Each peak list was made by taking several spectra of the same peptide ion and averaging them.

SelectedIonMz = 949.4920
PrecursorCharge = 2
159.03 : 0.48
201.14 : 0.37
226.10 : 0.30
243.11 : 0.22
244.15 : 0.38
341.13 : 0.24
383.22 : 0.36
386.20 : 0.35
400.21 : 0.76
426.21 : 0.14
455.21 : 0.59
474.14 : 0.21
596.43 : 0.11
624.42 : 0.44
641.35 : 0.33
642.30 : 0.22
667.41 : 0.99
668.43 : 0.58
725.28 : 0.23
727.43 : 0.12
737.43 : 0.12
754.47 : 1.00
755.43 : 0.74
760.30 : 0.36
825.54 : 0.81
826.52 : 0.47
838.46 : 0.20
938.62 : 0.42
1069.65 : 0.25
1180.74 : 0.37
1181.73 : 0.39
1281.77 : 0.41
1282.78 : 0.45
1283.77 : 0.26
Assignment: ASANSWTLEIASPVAPQR
Confidence in the match: good
Could also be: none close
Modified residues: none
Chemical formula: C83H132N24O27
Calculated monoisotopic mass: 1896.9694 Da
Bond coverage: 7 of 17
Ions assigned: 383.22 y3-NH3+, 400.21 y3+, 641.35 y12++, 667.41 y6+, 737.43 y7-NH3+, 754.47 y7+, 825.54 y8+, 826.52 y8+ isotope, 938.62 y9+, 1180.74 y11+, 1281.77 y12+

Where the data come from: The sample under study is from Zea mays. The technique used to fragment the peptides was HCD. Low-resolution MS/MS; allow 0.5 m/z on fragment masses.